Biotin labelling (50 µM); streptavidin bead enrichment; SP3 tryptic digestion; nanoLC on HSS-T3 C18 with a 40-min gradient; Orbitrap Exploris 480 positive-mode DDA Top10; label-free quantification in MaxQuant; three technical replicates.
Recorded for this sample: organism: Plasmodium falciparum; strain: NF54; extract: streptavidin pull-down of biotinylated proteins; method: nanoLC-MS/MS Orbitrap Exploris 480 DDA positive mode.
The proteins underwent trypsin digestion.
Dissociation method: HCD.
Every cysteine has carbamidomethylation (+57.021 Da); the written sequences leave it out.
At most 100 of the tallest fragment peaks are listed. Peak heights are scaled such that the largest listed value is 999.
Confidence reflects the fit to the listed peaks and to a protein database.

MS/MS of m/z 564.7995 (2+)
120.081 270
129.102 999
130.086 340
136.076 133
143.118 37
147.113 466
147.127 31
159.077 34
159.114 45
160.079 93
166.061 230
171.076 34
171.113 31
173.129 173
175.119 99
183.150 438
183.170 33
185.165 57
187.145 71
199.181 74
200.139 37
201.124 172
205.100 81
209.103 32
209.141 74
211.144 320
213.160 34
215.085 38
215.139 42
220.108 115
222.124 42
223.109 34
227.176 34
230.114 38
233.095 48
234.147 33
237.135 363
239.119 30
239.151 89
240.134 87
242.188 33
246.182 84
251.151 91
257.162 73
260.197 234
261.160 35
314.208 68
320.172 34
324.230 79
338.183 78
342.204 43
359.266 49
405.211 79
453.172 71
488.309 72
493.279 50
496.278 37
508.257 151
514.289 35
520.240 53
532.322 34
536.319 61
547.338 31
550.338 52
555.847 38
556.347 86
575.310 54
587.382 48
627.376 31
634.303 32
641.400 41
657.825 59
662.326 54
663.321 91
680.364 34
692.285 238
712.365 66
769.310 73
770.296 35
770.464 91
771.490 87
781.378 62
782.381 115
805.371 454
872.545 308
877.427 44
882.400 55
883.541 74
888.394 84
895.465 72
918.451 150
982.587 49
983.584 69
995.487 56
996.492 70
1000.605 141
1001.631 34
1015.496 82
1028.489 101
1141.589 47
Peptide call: IPIIGDDGNSK, high, 99%
Modifications: none
Precursor mass error: +1.9 ppm
Intensity explained: 39%
Fragment annotation: y1-H2O+ at 129.102, y1+ at 147.113, y8+ at 805.371, a2+ at 183.150, y1-NH3+ at 130.086, b2+ at 211.144, y7+ at 692.285, y10++ at 508.257, y9+ at 918.451, y10+ at 1015.496, b3+ at 324.230, y4+ at 405.211, b9+ at 895.465, y5+ at 520.240, b9-H2O+ at 877.427, int PIIGD at 496.278, y2+ at 234.147
Further peaks fit a co-eluting peptide: VHTVLISTQHAEDIK, charge 3, m/z 564.31; its peaks: b2+ at 237.135, y2+ at 260.197, b3+ at 338.183, b5+ at 550.338, y6+ at 712.365, y10+ at 1141.589